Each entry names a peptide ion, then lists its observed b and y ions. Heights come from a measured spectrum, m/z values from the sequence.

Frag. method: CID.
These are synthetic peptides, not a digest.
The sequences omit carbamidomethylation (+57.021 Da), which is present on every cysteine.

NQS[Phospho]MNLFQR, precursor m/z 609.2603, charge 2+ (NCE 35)
  peak 175.119 / 8.00 y1
  peak 243.109 / 21.00 b2
  peak 282.169 / 3.00 y4^2+
  peak 303.178 / 32.01 y2
  peak 339.190 / 2.00 y5^2+
  peak 404.710 / 3.00 y6^2+
  peak 410.107 / 37.99 b3
  peak 450.246 / 100.00 y3
  peak 488.210 / 11.00 y7^2+
  peak 541.148 / 6.00 b4
  peak 552.239 / 77.98 y8^2+
  peak 563.330 / 47.00 y4
  peak 655.191 / 14.00 b5
  peak 677.373 / 62.99 y5
  peak 768.275 / 26.00 b6
  peak 808.413 / 40.99 y6
  peak 915.343 / 5.00 b7
  peak 975.412 / 62.99 y7
  peak 1043.402 / 6.00 b8

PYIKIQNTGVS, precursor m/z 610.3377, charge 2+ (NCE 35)
  peak 205.118 / 2.41 y2
  peak 261.123 / 22.89 b2
  peak 262.140 / 3.61 y3
  peak 363.187 / 4.82 y4
  peak 372.226 / 12.05 b6^2+
  peak 374.207 / 20.48 b3
  peak 429.248 / 1.20 b7^2+
  peak 477.230 / 14.45 y5
  peak 479.771 / 7.23 b8^2+
  peak 502.302 / 16.87 b4
  peak 508.282 / 18.07 b9^2+
  peak 557.816 / 100.00 b10^2+
  peak 615.386 / 7.23 b5
  peak 718.373 / 6.02 y7
  peak 743.445 / 27.71 b6
  peak 846.468 / 16.87 y8
  peak 857.488 / 14.45 b7
  peak 958.536 / 7.23 b8
  peak 959.552 / 30.13 y9
  peak 1015.557 / 10.85 b9
  peak 1114.625 / 1.20 b10
  peak 1122.615 / 2.41 y10

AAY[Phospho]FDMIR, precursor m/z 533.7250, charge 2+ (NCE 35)
  peak 175.119 / 17.00 y1
  peak 288.203 / 20.00 y2
  peak 341.173 / 2.00 y5^2+
  peak 386.111 / 56.01 b3
  peak 419.243 / 43.99 y3
  peak 462.688 / 9.00 y6^2+
  peak 498.206 / 58.01 y7^2+
  peak 648.207 / 18.99 b5
  peak 681.339 / 62.01 y5
  peak 779.247 / 9.00 b6
  peak 892.331 / 13.00 b7
  peak 924.369 / 100.00 y6
  peak 995.406 / 4.00 y7

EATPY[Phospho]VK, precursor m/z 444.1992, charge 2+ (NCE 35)
  peak 147.113 / 1.00 y1
  peak 201.087 / 3.00 b2
  peak 246.181 / 3.00 y2
  peak 293.635 / 25.00 y4^2+
  peak 302.135 / 5.00 b3
  peak 344.159 / 35.01 y5^2+
  peak 489.211 / 3.00 y3
  peak 586.264 / 100.00 y4
  peak 687.311 / 10.00 y5